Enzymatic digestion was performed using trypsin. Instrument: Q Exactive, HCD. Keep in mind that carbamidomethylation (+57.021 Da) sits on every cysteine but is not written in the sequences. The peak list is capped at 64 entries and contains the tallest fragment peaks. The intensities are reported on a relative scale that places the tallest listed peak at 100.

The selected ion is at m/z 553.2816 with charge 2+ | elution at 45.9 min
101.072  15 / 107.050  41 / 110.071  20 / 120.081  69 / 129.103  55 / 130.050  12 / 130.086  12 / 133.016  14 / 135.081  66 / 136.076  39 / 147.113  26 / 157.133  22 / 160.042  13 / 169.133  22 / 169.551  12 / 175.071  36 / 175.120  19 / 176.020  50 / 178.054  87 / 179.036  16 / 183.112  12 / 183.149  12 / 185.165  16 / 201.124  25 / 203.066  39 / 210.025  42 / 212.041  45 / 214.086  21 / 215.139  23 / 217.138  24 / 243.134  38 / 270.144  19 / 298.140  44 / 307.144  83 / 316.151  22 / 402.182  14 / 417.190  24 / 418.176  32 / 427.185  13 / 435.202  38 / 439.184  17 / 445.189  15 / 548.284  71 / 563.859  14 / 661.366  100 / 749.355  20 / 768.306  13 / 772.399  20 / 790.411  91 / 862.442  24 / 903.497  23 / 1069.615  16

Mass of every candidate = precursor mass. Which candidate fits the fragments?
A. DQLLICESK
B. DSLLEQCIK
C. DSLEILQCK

C, DSLEILQCK. Matching b and y ions: 1 for A, 6 for B and 10 for C.

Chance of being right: 99%
Assignments: 661.366 [y5], 790.411 [y6], 307.144 [y2], 548.284 [y4], 129.103 [y1-H2O], 298.140 [b3-H2O], 203.066 [b2], 243.134 [internal LE], 435.202 [y3], 175.071 [a2], 418.176 [y3-NH3], 147.113 [y1], 201.124 [internal SL], 417.190 [y3-H2O], 903.497 [y7], 215.139 [internal LE-CO], 316.151 [b3], 772.399 [y6-H2O], 445.189 [b4], 101.072 [imm. Q], 402.182 [internal LQC], 427.185 [b4-H2O], 183.112 [internal SL-H2O], 130.086 [y1-NH3]